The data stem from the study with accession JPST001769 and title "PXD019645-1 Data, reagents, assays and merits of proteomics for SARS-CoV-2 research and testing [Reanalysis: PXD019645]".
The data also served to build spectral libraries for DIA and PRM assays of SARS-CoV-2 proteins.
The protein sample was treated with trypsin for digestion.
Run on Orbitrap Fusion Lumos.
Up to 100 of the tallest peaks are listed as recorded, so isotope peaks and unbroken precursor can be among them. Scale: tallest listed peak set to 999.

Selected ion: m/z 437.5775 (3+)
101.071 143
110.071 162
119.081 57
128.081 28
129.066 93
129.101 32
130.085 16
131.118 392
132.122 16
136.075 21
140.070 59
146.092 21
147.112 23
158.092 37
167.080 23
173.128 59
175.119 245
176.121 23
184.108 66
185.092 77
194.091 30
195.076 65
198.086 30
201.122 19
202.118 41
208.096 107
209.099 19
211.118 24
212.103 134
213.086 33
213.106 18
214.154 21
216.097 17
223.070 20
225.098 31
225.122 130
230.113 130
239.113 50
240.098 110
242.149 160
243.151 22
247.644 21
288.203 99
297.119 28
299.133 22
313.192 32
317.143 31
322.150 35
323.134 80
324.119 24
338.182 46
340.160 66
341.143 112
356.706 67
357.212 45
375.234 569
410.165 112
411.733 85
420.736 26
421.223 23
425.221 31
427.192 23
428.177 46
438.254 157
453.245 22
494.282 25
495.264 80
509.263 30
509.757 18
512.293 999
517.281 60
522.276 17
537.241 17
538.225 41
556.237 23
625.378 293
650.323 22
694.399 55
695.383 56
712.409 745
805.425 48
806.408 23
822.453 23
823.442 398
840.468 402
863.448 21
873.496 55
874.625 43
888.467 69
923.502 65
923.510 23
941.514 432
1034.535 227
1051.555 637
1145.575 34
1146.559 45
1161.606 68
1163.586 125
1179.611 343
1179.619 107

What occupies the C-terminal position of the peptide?
It is arginine (R).

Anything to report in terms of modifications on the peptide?
Negative.

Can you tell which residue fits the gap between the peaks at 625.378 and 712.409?
The two peaks differ by 87.031; this matches serine (S), residue mass 87.032.

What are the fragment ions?
immonium Q at 101.07, immonium H at 110.07, y1-NH3 at 158.09, internal-SL-CO at 173.13, y1 at 175.12, y1 iso1 at 176.12, internal-QS-H2O at 198.09, internal-SL at 201.12, internal-QT-CO at 202.12, internal-QT-H2O at 212.10, internal-QT-H2O iso1 at 213.11, a2 at 214.15, internal-QS at 216.10, internal-HS at 225.10, b2-NH3 at 225.12, internal-QT at 230.11, b2 at 242.15, b2 iso1 at 243.15, y4-H2O++ at 247.64, y2 at 288.20, internal-TQS-H2O at 299.13, y5++ at 313.19, internal-TQS at 317.14, internal-SLH at 338.18, y6++ at 356.71, y3 at 375.23, y7-H2O++ at 411.73, y7++ at 420.74, b4-H2O at 453.25, y4-H2O at 494.28, y4-NH3 at 495.26, y4 at 512.29, y5 at 625.38, y6-H2O at 694.40, y6-NH3 at 695.38, y6 at 712.41, y7-H2O at 822.45, y7-NH3 at 823.44, y7 at 840.47, y8-H2O at 923.51, y8 at 941.51, y9-H2O at 1051.56, y10-H2O at 1179.62

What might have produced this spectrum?
LQQTQSLHSLR
Posterior probability: 99%

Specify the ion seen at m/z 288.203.
Ion: y2. m/z: 288.203. Corresponds to the last 2 residues (LR), charge 1+.